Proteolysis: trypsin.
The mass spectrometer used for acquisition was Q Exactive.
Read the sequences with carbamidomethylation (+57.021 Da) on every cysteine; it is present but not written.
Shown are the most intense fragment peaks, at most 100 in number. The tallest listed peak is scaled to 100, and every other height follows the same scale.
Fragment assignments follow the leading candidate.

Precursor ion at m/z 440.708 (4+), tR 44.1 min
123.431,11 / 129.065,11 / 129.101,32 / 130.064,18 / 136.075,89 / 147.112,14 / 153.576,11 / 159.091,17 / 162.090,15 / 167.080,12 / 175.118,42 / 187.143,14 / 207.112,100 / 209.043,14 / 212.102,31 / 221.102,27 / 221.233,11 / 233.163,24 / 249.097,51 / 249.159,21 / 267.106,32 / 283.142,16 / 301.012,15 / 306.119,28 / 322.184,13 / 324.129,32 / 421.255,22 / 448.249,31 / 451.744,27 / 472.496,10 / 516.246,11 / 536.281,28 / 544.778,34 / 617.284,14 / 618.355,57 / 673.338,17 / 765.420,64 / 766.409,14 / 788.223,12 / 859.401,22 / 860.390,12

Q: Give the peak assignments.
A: 175.118 = y1, 322.184 = y2, 421.255 = y3, 536.281 = y4, 673.338 = y5, 859.401 = y7, 617.284 = y10(2+), 233.163 = a2, 306.119 = internal GEH-H2O, 324.129 = internal GEH, 136.075 = imm. Y

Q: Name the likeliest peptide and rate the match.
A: FIEHPNYGEHDVFR
Conf.: 99%
Other contenders: -

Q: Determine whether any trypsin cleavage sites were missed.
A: Zero missed sites.